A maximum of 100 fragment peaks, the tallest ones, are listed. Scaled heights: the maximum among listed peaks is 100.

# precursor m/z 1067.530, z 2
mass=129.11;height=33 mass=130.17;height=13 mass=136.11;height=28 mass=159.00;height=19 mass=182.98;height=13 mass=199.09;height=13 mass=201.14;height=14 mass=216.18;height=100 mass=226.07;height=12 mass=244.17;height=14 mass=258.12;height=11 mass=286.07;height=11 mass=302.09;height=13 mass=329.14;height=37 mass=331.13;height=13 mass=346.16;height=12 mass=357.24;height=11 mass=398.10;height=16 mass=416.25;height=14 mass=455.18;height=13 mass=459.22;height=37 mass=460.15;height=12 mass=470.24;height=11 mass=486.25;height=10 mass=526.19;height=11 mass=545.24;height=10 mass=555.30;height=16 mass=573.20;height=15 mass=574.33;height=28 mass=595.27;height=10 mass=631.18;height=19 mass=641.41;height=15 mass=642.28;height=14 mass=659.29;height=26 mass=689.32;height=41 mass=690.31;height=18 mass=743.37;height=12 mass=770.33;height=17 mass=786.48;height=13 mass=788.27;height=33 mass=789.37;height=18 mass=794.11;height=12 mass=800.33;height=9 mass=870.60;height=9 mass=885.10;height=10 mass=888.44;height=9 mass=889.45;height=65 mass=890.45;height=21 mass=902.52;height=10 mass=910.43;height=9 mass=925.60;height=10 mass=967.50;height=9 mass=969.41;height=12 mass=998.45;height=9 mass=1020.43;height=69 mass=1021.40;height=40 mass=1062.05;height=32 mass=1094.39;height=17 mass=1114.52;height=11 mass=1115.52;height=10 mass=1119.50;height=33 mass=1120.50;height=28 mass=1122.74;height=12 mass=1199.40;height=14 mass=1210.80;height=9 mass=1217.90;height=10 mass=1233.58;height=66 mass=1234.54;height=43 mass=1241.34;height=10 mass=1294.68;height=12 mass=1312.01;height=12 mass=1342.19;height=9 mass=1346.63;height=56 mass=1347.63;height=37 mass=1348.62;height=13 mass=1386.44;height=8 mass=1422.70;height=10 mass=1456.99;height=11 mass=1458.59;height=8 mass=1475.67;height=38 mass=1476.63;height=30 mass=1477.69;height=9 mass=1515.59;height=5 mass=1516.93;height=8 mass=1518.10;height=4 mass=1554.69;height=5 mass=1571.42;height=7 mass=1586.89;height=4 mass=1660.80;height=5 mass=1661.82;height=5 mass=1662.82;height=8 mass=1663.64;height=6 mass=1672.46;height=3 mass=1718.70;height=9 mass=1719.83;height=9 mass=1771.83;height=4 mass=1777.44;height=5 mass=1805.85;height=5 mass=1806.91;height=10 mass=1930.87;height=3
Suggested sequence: SQLSGWELNVMTVDDLQAK, probability 99%
Share of listed intensity explained: 63%
Backbone bonds with an ion: 14 of 18
Measured neutral mass: 2133.045 Da
Cleavage: one end was not made by the enzyme
Peak identities: 216.18: b(2), 1020.43: y(9), 1233.58: y(11), 889.45: y(8), 1346.63: y(12), 1234.54: y(11) M+1, 689.32: y(6), 1021.40: y(9) M+1, 1475.67: y(13), 329.14: b(3), 1347.63: y(12) M+1, 459.22: y(4), 1119.50: y(10), 788.27: b(7), 129.11: y(1)-H2O, 1476.63: y(13) M+1, 574.33: y(5), 1120.50: y(10) M+1, 659.29: b(6), 890.45: y(8) M+1, 631.18: a(6), 159.00: Imm-W, 789.37: b(7) M+1, 690.31: y(6) M+1, 770.33: b(7)-H2O or y(7)-H2O, 398.10: b(4)-H2O, 641.41: b(6)-H2O, 416.25: b(4), 201.14: y(2)-NH3, 455.18: b(5)-H2O, 199.09: b(2)-NH3, 460.15: y(4) M+1, 346.16: y(3), 1114.52: b(10), 1719.83: y(15) M+1, 1718.70: y(15), 998.45: b(9)-NH3, 1661.82: y(14), 1805.85: y(16), 1771.83: b(16)-NH3

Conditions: The protease here was trypsin. Mass spectrometer: Orbitrap Fusion. Fragmentation method: HCD. Low-resolution MS/MS; allow 0.5 m/z on fragment masses.